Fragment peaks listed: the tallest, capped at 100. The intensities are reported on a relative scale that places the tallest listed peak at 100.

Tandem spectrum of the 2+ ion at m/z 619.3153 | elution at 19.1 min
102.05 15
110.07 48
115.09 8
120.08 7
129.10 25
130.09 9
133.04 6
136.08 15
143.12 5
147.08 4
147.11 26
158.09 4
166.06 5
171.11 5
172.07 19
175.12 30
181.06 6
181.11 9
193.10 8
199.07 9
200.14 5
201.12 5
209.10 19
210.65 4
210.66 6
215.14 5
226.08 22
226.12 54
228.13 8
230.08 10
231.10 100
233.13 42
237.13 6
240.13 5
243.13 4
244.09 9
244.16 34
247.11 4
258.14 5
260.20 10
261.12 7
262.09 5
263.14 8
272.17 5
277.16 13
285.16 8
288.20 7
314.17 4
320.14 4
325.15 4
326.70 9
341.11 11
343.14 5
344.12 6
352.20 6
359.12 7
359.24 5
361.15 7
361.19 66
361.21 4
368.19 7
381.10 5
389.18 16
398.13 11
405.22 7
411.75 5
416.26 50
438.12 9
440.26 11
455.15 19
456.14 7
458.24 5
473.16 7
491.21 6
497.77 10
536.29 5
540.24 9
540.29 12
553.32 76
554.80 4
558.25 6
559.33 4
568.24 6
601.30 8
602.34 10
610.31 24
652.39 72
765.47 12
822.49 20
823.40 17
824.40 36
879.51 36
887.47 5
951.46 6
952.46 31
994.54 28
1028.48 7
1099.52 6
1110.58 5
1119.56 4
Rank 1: ENDGGIVHGAIR
Confidence: 99%
Modified residues: none; Intensity explained: 41%; From protein: dCMP deaminase (LOC116299601, A0A6P8IAD1); Position in protein: 70-81; Neutral mass: 1236.616 Da
Explained peaks:
m/z 175.12: y1
m/z 288.20: y2
m/z 359.24: y3
m/z 416.26: y4
m/z 553.32: y5
m/z 652.39: y6
m/z 326.70: y6^2
m/z 765.47: y7
m/z 822.49: y8
m/z 411.75: y8^2
m/z 879.51: y9
m/z 440.26: y9^2
m/z 994.54: y10
m/z 497.77: y10^2
m/z 554.80: y11^2
m/z 244.09: b2
m/z 359.12: b3
m/z 473.16: b5
m/z 158.09: y1-NH3
m/z 536.29: y5-NH3
m/z 226.08: b2-H2O
m/z 341.11: b3-H2O
m/z 398.13: b4-H2O
m/z 455.15: b5-H2O
m/z 456.14: b5-NH3
m/z 568.24: b6-H2O
m/z 102.05: a1
m/z 610.31: parent-H2O^2
m/z 228.13: int. GGI
m/z 230.08: int. DGG
m/z 344.12: int. NDGG
m/z 110.07: imm. H

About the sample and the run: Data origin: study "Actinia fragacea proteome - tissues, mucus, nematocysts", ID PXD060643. The sample comes from Actinia fragacea. Conditions of this sample: extract: SDT buffer protein extract, trypsin digest. The protease here was trypsin. Run on Q Exactive HF, fragmented with HCD.